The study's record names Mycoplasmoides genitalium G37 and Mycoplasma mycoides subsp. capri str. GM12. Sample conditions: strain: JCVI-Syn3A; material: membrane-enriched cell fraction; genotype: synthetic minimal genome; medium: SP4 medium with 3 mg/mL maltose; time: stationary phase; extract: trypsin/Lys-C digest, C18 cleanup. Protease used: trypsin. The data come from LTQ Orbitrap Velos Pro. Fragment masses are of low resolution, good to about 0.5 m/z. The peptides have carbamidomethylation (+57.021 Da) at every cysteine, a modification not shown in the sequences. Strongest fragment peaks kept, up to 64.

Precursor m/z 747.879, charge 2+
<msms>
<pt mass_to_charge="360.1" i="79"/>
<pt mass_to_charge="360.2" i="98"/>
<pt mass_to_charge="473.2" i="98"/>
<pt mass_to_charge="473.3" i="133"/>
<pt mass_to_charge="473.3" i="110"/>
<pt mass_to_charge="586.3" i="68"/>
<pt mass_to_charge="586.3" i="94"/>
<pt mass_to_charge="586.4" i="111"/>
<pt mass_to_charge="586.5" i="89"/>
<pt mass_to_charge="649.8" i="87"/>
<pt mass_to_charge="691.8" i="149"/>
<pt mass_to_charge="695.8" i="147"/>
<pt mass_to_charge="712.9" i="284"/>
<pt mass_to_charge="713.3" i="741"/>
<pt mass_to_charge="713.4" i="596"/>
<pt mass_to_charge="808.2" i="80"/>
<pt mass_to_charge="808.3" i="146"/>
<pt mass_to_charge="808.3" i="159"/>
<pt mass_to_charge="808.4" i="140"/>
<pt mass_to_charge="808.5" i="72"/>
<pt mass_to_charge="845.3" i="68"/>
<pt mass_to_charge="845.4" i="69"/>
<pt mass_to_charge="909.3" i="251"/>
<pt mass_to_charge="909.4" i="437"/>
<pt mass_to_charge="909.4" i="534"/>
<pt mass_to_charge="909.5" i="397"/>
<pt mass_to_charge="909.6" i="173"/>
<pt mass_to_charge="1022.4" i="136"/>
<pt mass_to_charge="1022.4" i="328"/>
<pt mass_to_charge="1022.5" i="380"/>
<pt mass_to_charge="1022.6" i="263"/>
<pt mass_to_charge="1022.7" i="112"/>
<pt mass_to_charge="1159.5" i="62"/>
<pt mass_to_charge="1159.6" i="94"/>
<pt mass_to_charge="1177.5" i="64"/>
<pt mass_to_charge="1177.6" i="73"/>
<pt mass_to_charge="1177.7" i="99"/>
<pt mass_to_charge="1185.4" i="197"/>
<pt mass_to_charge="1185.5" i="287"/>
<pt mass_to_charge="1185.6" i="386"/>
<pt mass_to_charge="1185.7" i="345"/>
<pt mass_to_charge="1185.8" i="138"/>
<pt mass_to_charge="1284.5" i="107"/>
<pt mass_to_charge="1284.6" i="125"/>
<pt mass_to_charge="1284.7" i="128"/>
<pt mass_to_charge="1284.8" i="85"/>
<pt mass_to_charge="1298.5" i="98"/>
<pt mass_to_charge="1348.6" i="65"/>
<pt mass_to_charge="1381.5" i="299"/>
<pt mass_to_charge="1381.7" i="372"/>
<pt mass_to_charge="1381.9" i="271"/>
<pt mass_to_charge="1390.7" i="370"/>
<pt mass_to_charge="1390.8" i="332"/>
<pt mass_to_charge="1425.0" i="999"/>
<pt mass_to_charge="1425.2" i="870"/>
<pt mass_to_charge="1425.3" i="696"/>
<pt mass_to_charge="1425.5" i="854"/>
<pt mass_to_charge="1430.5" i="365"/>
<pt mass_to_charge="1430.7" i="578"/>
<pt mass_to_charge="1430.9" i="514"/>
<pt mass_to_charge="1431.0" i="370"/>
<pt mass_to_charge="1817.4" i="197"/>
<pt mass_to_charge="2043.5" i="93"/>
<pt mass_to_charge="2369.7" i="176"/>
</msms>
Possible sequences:
- IPVYITEDM[Oxidation]VGNK - 0.90
Molecular formula: C66H107N15O22S
Monoisotopic mass: 1493.7436 Da
Backbone bonds with an ion: 8 of 12
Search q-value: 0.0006
From protein: Small ribosomal subunit protein uS19 (rpsS, Q6MSM9)
Neutral mass: 1493.743 Da
Specificity: one end was not made by the enzyme
Explained peaks: {"808.3": "y7", "909.4": "y8", "1022.5": "y9", "1185.6": "y10", "1284.7": "y11", "1381.7": "y12", "473.3": "b4", "586.4": "b5", "1177.7": "b10", "1348.6": "b12", "1159.6": "b10-H2O"}